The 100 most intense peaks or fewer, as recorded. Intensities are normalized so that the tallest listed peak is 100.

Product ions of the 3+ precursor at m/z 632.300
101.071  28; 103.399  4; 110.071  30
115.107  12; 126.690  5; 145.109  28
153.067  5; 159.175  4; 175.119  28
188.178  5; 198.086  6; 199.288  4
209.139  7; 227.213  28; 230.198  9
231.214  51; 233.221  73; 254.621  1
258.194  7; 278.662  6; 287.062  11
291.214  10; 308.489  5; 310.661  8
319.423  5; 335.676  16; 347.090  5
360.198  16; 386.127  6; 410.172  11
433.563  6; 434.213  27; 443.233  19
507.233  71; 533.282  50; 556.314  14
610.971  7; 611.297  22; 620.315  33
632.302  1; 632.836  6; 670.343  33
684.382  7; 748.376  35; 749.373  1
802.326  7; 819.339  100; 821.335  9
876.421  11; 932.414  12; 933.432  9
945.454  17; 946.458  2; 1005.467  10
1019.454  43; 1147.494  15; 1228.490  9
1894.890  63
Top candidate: [+144.1021]-SQM[+15.9949]LQQSIC[+45.9877]HVMQR, probability 99%
Modified residues: an iTRAQ 4-plex tag on the N-terminus, oxidation on M3 and methylthio (MMTS) blocking on C9
Neutral mass: 1893.878 Da
Labelled peaks: 175.119 = y1, 434.213 = y3, 533.282 = y4, 670.343 = y5, 335.676 = y5++, 819.339 = y6, 410.172 = y6++, 932.414 = y7, 1019.454 = y8, 360.198 = b2, 507.233 = b3, 620.315 = b4, 748.376 = b5, 876.421 = b6, 443.233 = b3-CH4SO, 945.454 = b7-H2O, 632.302 = precursor+++, 1894.890 = precursor, 287.062 = internal C[+45.9877]H, 386.127 = internal C[+45.9877]HV, 101.071 = imm Q, 110.071 = imm H, 145.109 = whole tag, 115.107 = tag reporter, 749.373 = b5 13C, 946.458 = b7-H2O 13C

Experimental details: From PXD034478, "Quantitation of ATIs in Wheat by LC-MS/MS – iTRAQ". The study covers Triticum aestivum and Triticum turgidum subsp. durum. The sample: material: wholemeal flour (grain); extract: total extractable protein (50% 1-propanol, Tris-HCl, DTT), tryptic peptides; itraq mix: control cultivar (114, 116) and ATI-silenced line (115, 117). Peptides were produced with trypsin as the protease. The experiment used Q Exactive HF as its mass spectrometer.